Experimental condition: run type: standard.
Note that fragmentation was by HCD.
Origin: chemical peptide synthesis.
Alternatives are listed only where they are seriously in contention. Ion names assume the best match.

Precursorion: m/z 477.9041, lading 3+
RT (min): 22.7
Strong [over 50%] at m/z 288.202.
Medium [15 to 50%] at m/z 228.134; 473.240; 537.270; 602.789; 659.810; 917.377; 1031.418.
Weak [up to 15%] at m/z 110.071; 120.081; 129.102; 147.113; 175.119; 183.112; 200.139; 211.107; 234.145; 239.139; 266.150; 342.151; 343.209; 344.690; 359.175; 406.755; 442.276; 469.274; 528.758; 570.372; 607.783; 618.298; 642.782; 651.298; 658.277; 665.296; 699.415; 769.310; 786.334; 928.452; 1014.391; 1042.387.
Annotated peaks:
175.119 y1 +R
288.202 y2 +I
344.690 y5++ +ERD
473.240 y8++ +GAE
537.270 y9++ +Q
602.789 y10++ +M
659.810 y11++ +N
228.134 b2 +LN
359.175 b3 +M
928.452 y8-NH3
528.758 y9-NH3++
651.298 y11-NH3++
211.107 b2-NH3
342.151 b3-NH3
200.139 a2
Best hit: LNMQGAEERDIR - 0.99
Mods: none; Formula: C57H98N20O21S; Error: -2.2 ppm; Explained intensity: 64%; Bonds covered: 7 of 11; Measured neutral mass: 1430.690 Da; Residues the ladder does not order: G5-E7, E8-D10